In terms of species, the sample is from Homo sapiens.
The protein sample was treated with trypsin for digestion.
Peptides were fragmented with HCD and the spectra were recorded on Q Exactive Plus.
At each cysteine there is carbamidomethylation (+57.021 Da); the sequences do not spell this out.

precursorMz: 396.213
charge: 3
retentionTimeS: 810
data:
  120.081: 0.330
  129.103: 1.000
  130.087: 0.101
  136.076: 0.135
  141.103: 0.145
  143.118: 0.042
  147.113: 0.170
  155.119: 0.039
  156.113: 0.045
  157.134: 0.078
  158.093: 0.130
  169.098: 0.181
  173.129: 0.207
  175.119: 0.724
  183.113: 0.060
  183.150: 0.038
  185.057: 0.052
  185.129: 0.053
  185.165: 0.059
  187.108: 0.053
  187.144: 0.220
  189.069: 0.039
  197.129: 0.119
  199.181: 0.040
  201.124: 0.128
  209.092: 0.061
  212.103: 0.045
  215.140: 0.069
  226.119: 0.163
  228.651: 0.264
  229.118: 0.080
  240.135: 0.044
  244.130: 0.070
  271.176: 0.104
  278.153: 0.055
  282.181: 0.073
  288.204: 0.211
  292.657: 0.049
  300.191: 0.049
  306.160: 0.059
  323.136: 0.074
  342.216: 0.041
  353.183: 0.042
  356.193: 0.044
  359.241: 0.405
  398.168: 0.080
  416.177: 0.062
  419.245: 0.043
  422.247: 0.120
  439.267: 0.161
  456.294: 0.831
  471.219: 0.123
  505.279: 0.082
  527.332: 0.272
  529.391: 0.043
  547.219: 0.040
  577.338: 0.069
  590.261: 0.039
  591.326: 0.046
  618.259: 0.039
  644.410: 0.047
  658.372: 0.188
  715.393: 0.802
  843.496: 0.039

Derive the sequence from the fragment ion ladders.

Precursor m/z = 396.213, charge = 3+, neutral mass = 1185.617 Da.

y ladder from the C-terminus, baseline water + proton = 19.018:
y1 175.119: +156.101 = R
y2 288.204: +113.085 = L/I
y3 359.241: +71.037 = A
y4 456.294: +97.053 = P
y5 527.332: +71.038 = A
y6 658.372: +131.040 = M
y7 715.393: +57.021 = G
y8 843.496: +128.103 = K
Remaining mass between the last y ion and MH+: 343.13 = a gap, left open

Sequence with mass gaps: [gap 343.13]KGMAPALR. L is written for L/I.

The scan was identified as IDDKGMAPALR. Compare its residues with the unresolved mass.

The gap of 343.13 is IDD, calculated 343.138.
Calculated mass 1185.618 Da; observed 1185.617 Da.

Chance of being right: 99%
Annotated peaks: 141.103 internal AP-CO | 157.134 internal AL-CO | 158.093 y1-NH3 | 169.098 internal AP | 175.119 y1 | 185.129 internal AL | 189.069 internal GM | 201.124 a2 | 228.651 y4++ | 229.118 b2 | 240.135 internal APA | 244.130 internal DK | 271.176 y2-NH3 | 282.181 internal PAL | 288.204 y2 | 342.216 y3-NH3 | 359.241 y3 | 416.177 internal DDKG | 422.247 y8++ | 439.267 y4-NH3 | 456.294 y4 | 527.332 y5 | 658.372 y6 | 715.393 y7 | 843.496 y8